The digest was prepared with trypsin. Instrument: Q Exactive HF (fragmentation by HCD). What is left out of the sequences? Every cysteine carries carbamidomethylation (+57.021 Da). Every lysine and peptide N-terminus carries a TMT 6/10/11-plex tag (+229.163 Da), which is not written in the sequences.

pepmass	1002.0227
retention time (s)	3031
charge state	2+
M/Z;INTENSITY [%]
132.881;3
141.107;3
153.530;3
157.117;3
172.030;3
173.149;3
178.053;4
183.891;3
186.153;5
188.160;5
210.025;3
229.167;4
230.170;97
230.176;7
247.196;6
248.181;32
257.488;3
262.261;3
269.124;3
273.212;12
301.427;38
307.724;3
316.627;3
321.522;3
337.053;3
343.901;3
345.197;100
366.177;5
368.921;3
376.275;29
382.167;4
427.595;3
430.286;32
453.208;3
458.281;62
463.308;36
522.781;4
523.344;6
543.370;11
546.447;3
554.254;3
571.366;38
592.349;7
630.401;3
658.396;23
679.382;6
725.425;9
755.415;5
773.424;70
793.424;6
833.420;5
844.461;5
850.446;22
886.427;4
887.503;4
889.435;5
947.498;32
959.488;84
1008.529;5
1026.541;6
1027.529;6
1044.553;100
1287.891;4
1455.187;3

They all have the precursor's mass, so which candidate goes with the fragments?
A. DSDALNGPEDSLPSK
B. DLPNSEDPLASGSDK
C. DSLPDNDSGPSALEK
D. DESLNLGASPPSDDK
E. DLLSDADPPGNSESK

E, peptide DLLSDADPPGNSESK.

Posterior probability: 0.99
Peak assignments: 376.28 is y1 +K | 463.31 is y2 +S | 592.35 is y3 +E | 679.38 is y4 +S | 793.42 is y5 +N | 850.45 is y6 +G | 947.50 is y7 +P | 1044.55 is y8 +P | 522.78 is y8(2+) | 345.20 is b1 +D | 458.28 is b2 +L | 571.37 is b3 +L | 658.40 is b4 +S | 773.42 is b5 +D | 844.46 is b6 +A | 959.49 is b7 +D | 833.42 is y6-NH3 | 1026.54 is y8-H2O | 1027.53 is y8-NH3 | 755.42 is b5-H2O | 430.29 is a2 | 543.37 is a3 | 630.40 is a4 | 269.12 is internal-PGN | 366.18 is internal-PPGN | 453.21 is internal-PPGNS | 230.17 is whole tag